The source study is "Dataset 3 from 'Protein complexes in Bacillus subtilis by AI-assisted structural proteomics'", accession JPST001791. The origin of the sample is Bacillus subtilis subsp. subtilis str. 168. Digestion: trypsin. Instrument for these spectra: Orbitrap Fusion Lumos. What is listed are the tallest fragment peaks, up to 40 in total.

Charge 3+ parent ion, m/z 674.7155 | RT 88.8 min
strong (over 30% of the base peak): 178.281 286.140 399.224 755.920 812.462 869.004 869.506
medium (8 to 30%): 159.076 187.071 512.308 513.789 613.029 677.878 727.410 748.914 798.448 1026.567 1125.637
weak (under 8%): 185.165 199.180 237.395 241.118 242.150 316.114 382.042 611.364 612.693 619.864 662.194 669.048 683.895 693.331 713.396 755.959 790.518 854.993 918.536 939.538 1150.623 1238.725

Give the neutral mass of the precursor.
2021.125 Da = 3 × (m/z − 1.00728).

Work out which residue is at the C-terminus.
Arginine (R).

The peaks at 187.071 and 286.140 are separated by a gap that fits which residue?
A gap of 99.069 fits valine (V), residue mass 99.068.

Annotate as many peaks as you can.
- 611.364: y5
- 939.538: y8 +SLQ
- 1026.567: y9 +S
- 513.789: y9(2+)
- 1125.637: y10 +V
- 1238.725: y11 +I
- 619.864: y11(2+)
- 683.895: y12(2+) +Q
- 727.410: y13(2+) +S
- 755.920: y14(2+) +G
- 812.462: y15(2+) +I
- 869.004: y16(2+) +L
- 918.536: y17(2+) +V
- 612.693: y17(3+)
- 187.071: b2 +DA
- 286.140: b3 +V
- 399.224: b4 +L
- 512.308: b5 +I
- 159.076: a2
- 242.150: int(QI)
- 613.029: y17(3+) M+1
- 869.506: y16(2+) M+1

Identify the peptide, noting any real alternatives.
1. DAVLIGSQIVSSLQHIVSR: 0.99